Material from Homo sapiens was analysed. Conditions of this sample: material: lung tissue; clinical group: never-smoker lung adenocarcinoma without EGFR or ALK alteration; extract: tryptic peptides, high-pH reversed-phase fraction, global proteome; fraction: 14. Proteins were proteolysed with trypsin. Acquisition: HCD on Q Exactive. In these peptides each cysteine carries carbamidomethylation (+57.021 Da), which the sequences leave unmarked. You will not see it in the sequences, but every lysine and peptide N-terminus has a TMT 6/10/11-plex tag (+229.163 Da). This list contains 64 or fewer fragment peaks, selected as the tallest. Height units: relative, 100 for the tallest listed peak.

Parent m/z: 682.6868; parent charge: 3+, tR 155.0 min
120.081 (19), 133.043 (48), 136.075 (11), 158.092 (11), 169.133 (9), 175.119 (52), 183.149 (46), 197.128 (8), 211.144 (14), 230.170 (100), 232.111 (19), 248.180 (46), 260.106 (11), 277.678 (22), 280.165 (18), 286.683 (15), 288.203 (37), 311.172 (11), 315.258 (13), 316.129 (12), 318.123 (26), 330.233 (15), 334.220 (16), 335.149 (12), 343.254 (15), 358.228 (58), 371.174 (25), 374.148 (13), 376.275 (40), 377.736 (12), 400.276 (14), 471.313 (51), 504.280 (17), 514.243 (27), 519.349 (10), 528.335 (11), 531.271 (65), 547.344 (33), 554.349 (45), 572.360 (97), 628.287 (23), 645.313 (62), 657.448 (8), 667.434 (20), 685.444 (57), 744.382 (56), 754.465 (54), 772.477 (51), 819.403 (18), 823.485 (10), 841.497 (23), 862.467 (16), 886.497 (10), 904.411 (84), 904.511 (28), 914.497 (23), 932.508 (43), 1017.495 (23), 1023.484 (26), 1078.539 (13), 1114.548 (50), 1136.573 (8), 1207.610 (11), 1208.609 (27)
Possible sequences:
1. QLTLSCPLCVNPVCR [0.99]
PTMs: only the fixed ones | Elemental formula: C83[13C]4H149N24[15N]O25S3 | Theoretical neutral mass: 2045.0423 Da | Intensity explained: 72% | Backbone bonds with an ion: 13 of 14 | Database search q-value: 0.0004 | Protein: Ferrochelatase, mitochondrial (FECH, P22830) | Species: Homo sapiens | Observed mass: 2045.039 Da | Stretches of unproven order: P12-V13
Identified fragments: 230.170 is cleaved tag | 572.360 is b3 | 904.411 is y7 | 531.271 is y4 | 645.313 is y5 | 358.228 is b1 | 685.444 is b4 | 744.382 is y6 | 754.465 is b5-H2O | 175.119 is y1 | 471.313 is b2 | 772.477 is b5 | 1114.548 is y9 | 133.043 is immonium C(cam) | 183.149 is int. PL-CO | 554.349 is b3-H2O | 932.508 is b6 | 904.511 is a6 | 514.243 is y4-NH3 | 318.123 is y2-NH3 | 371.174 is int. CPL | 914.497 is b6-H2O | 628.287 is y5-NH3 | 1017.495 is y8 | 667.434 is b4-H2O | 232.111 is int. CV-CO | 330.233 is a1 | 211.144 is int. PL | 374.148 is int. CVN | 335.149 is y2 | 260.106 is int. CV | 158.092 is y1-NH3 | 311.172 is int. VNP | 169.133 is int. PV-CO | 197.128 is int. PV | 657.448 is a4